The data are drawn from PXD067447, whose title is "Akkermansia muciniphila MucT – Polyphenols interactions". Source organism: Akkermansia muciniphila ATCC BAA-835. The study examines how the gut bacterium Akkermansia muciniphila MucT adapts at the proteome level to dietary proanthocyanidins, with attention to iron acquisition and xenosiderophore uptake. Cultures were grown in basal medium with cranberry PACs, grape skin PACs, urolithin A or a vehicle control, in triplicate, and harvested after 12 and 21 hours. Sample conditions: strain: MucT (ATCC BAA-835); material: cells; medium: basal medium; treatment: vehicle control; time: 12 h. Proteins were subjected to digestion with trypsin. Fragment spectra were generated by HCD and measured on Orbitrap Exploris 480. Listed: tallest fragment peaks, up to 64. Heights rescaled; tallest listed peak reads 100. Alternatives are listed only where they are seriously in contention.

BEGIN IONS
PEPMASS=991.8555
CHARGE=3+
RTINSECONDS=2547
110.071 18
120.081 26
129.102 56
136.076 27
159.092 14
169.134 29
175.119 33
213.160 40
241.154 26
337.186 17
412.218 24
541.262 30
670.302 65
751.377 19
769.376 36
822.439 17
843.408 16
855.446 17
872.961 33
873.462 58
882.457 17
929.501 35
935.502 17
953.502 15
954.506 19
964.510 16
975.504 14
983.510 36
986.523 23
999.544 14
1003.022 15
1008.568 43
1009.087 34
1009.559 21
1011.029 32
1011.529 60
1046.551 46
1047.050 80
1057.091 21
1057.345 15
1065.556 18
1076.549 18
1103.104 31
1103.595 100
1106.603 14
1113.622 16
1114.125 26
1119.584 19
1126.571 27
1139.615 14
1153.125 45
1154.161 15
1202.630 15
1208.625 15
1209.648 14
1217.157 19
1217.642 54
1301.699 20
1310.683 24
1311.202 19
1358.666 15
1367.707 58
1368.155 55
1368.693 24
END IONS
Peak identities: 175.12 [y1]; 872.96 [y16(2+)]; 929.50 [y17(2+)]; 1011.03 [y18(2+)]; 1046.55 [y19(2+)]; 1103.10 [y20(2+)]; 1217.16 [y22(2+)]; 241.15 [b2]; 412.22 [b4]; 541.26 [b5]; 670.30 [b6]; 769.38 [b7]; 882.46 [b8]; 953.50 [b9]; 1208.63 [y22-NH3(2+)]; 1358.67 [y25-NH3(2+)]; 337.19 [b3-H2O]; 751.38 [b7-H2O]; 213.16 [a2]; 110.07 [imm(H)]; 136.08 [imm(Y)]; 873.46 [y16(2+)+i]; 1011.53 [y18(2+)+i]; 1047.05 [y19(2+)+i]
Ranking:
* (+26.02)-LTNGEEVIAYIGGEGHNLQEHSIVLVR 40%